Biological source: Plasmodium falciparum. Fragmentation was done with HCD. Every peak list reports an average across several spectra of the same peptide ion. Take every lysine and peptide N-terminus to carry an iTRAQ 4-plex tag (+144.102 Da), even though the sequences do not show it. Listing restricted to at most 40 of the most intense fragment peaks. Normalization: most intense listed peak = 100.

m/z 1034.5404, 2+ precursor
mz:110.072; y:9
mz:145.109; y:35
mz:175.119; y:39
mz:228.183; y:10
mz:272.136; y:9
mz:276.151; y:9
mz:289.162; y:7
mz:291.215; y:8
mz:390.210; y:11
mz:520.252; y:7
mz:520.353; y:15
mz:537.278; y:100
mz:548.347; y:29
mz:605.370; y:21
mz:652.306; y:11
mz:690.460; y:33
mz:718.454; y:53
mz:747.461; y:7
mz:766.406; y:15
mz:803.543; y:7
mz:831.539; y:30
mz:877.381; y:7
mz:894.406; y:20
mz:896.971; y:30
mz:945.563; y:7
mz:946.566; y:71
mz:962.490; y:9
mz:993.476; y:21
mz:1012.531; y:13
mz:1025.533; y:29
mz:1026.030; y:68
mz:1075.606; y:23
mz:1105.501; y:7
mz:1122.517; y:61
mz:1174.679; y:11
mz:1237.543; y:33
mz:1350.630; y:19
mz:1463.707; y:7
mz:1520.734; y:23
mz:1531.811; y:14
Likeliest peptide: MKGLIDEVNQDFTNR
Reliability: almost certain, 99%
Next best: -
Mods: only the fixed ones; Explained intensity: 93%; Bond coverage: 13 of 14; Order not shown by the fragments: N9-Q10
Peak labels: {"whole tag": 145.11, "y1": 175.12, "y2-NH3": 272.14, "b1": 276.15, "y2": 289.16, "y3": 390.21, "y4-NH3": 520.25, "a2": 520.35, "y4": 537.28, "b2": 548.35, "b3": 605.37, "y5": 652.31, "a4": 690.46, "b4": 718.45, "b11(2+)": 766.41, "a5": 803.54, "b5": 831.54, "y7-NH3": 877.38, "y7": 894.41, "y14(2+)": 896.97, "b6": 946.57, "y8": 993.48, "precursor-H2O(2+)": 1025.53, "precursor-NH3(2+)": 1026.03, "b7": 1075.61, "y9-NH3": 1105.50, "y9": 1122.52, "b8": 1174.68, "y10": 1237.54, "y11": 1350.63, "y12": 1463.71, "y13": 1520.73, "b11": 1531.81}